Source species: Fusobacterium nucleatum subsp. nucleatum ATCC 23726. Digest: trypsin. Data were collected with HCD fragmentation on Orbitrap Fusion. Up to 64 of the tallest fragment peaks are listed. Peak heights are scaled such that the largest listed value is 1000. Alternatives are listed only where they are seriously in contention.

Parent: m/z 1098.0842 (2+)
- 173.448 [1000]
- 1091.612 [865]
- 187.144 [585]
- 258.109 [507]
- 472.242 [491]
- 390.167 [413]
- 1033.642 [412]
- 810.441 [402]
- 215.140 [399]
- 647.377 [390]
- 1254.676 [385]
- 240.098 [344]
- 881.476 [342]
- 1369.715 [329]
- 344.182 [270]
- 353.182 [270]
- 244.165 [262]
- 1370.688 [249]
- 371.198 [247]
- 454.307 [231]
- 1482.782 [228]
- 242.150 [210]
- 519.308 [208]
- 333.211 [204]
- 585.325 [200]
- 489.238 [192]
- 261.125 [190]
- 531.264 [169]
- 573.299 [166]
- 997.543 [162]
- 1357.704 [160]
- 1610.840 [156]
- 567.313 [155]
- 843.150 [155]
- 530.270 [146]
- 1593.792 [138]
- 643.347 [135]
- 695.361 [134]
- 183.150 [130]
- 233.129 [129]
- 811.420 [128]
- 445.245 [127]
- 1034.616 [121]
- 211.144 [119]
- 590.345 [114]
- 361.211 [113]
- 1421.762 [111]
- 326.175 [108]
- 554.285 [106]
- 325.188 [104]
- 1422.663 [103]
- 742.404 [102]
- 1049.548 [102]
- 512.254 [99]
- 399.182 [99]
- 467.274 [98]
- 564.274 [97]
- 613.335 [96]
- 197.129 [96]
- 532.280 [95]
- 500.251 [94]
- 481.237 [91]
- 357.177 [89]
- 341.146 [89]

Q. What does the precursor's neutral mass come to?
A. 2194.154 Da, i.e. (m/z − 1.00728) × 2.

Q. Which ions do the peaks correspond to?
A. 333.211 = y3; 519.308 = y5; 590.345 = y6; 647.377 = y7; 810.441 = y8; 881.476 = y9; 1091.612 = y11; 1254.676 = y12; 1369.715 = y13; 1482.782 = y14; 1610.840 = y15; 215.140 = b2; 344.182 = b3; 472.242 = b4; 585.325 = b5; 1593.792 = y15-NH3; 197.129 = b2-H2O; 326.175 = b3-H2O; 567.313 = b5-H2O; 695.361 = b6-H2O; 187.144 = a2; 183.150 = internal PI-CO; 211.144 = internal PI; 233.129 = internal YP-CO; 240.098 = internal EQ-H2O; 242.150 = internal QI; 258.109 = internal EQ; 261.125 = internal YP; 357.177 = internal QLD; 445.245 = internal YPIA; 489.238 = internal LDYP

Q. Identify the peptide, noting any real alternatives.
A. TIEQIQLDYPIAYGASVSVK
Assignment confidence: very strong

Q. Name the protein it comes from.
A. Cyclically-permuted mutarotase family protein (HMPREF0397_0509, D5RBC4), residues 100 to 119.

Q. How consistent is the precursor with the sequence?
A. Against the calculated m/z of 1098.0834, the error is +0.8 ppm.

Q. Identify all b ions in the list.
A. b2, b3, b4 and b5.